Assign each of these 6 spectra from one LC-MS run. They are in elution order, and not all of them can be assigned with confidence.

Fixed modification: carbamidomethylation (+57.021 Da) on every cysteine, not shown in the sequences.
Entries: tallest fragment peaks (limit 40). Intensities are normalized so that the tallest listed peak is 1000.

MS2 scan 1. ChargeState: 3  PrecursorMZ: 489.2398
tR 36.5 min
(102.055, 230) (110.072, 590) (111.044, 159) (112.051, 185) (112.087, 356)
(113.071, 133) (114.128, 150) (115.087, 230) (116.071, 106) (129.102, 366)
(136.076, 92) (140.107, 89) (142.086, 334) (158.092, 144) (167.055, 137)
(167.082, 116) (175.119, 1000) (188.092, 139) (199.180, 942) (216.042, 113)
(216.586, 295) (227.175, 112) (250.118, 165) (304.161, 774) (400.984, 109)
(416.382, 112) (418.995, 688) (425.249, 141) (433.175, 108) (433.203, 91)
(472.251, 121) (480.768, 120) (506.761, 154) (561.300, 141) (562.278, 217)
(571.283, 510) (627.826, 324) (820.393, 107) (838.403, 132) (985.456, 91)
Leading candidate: IIES(ph)PERKEER
How sure: 0.99
Not ruled out: n/a
PTMs: phosphorylation on S4 | Monoisotopic mass: 1464.6974 Da
Explained peaks:
mz,ion
102.055,imm E
112.087,imm R-NH3
158.092,y1-NH3
175.119,y1
199.180,a2
227.175,b2
304.161,y2
433.203,y3
472.251,y7^2
506.761,y8-H3PO4^2
561.300,y4
571.283,y9-H3PO4^2
627.826,y10-H3PO4^2

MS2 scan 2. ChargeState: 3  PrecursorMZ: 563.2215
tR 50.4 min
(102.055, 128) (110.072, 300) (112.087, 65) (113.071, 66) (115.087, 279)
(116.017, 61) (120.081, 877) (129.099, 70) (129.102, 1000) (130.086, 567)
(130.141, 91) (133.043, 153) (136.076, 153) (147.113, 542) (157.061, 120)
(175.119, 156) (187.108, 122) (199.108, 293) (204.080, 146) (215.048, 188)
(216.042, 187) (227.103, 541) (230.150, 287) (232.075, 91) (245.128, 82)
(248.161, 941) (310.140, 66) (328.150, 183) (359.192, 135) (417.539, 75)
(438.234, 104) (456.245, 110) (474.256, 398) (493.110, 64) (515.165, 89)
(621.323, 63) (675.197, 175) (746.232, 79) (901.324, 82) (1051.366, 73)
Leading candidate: ACY(ph)RDM(ox)SSFPETK
How sure: 0.65
Not ruled out: ACYRDM(ox)S(ph)SFPETK (confidence 0.20); ACYRDM(ox)SS(ph)FPETK (confidence 0.15)
Explained peaks (first sequence):
mz,ion
102.055,imm E
112.087,imm R-NH3
120.081,imm F
129.102,y1-H2O
130.086,y1-NH3
133.043,imm C(cam)
136.076,imm Y
147.113,y1
199.108,int PE-CO
204.080,a2
216.042,imm Y(ph)
227.103,int PE
230.150,y2-H2O
232.075,b2
245.128,int FP
248.161,y2
310.140,int PET-H2O
328.150,int PET
359.192,y3-H2O
456.245,y4-H2O
474.256,y4
515.165,int Y(ph)RD
621.323,y5
675.197,int CY(ph)RD
746.232,b5

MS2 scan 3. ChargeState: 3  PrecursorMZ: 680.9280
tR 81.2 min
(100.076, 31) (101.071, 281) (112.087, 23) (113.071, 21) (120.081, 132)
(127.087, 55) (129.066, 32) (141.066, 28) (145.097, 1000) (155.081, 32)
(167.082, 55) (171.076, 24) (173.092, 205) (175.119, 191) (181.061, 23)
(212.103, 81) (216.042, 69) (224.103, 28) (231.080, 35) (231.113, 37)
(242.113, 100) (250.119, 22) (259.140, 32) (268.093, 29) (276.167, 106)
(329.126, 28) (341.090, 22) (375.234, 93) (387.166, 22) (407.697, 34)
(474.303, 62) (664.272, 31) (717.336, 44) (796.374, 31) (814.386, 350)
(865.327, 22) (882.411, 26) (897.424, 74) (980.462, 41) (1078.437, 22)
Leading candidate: unknown

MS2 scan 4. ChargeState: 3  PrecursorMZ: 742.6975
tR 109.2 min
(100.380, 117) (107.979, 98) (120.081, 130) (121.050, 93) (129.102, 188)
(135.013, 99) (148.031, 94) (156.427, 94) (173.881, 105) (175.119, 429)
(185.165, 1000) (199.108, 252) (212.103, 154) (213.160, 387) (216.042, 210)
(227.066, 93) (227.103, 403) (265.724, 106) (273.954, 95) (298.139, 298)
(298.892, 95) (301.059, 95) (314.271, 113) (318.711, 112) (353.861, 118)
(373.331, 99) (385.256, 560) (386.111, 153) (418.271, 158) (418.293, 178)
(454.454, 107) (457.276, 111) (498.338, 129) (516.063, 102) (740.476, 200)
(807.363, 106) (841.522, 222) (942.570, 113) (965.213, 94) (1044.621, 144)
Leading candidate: VLEDDPEAAY(ph)TTTGGKIPIR
How sure: 0.60
Not ruled out: VLEDDPEAAYT(ph)TTGGKIPIR (confidence 0.25)
Explained peaks (first sequence):
mz,ion
175.119,y1
185.165,a2
199.108,int PE-CO
213.160,b2
216.042,imm Y(ph)
227.103,int PE
298.139,int PEA
385.256,y3
386.111,int AAY(ph)
498.338,y4
740.476,y7
841.522,y8
942.570,y9

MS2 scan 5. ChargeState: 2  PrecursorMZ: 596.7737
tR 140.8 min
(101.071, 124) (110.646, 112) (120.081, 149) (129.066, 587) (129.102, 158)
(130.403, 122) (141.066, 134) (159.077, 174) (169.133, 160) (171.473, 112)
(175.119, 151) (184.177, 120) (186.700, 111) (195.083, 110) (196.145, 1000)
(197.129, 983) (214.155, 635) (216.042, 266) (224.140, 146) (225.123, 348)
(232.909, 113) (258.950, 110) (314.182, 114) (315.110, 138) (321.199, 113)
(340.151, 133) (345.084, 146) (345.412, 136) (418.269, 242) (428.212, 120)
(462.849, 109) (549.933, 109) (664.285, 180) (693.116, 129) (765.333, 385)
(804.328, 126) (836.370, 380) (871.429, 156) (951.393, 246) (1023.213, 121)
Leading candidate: QIDATY(ph)VRF
How sure: 0.90
Not ruled out: n/a
PTMs: phosphorylation on Y6 | Monoisotopic mass: 1191.5325 Da
Explained peaks:
mz,ion
101.071,a1
120.081,imm F
214.155,a2
216.042,imm Y(ph)
224.140,b2-H2O
225.123,b2-NH3
340.151,b3-NH3
428.212,b4
664.285,y4
765.333,y5
836.370,y6
951.393,y7

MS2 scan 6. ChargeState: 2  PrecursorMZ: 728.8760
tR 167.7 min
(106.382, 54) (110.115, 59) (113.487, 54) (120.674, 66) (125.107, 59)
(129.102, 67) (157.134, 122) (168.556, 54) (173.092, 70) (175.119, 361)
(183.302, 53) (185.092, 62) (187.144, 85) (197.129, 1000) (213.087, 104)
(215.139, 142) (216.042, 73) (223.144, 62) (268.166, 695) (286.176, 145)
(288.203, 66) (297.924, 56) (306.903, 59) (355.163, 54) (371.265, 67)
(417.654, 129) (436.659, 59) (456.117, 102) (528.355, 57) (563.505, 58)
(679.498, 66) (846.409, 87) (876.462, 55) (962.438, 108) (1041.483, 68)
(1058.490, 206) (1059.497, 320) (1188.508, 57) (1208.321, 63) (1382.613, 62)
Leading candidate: LTALPDY(ph)TLTLR
How sure: 0.90
Not ruled out: n/a
PTMs: phosphorylation on Y7 | Monoisotopic mass: 1455.7374 Da
Explained peaks:
mz,ion
173.092,int TA
175.119,y1
185.092,int PD-CO
187.144,a2
197.129,b2-H2O
213.087,int PD
215.139,b2
216.042,imm Y(ph)
268.166,b3-H2O
286.176,b3
288.203,y2
456.117,int PDY(ph)
846.409,y6
1058.490,y8

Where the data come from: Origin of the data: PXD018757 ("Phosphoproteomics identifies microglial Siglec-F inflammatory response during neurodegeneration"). Organism of origin: Mus musculus. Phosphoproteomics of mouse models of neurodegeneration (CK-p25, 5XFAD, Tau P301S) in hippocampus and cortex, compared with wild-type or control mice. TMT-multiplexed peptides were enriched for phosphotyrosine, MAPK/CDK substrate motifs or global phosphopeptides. Sample conditions: method: TMT labelled, phosphopeptide enrichment, LC-MS/MS; extract: phosphotyrosine enrichment. For digestion, trypsin was used. MS/MS fragmentation: HCD.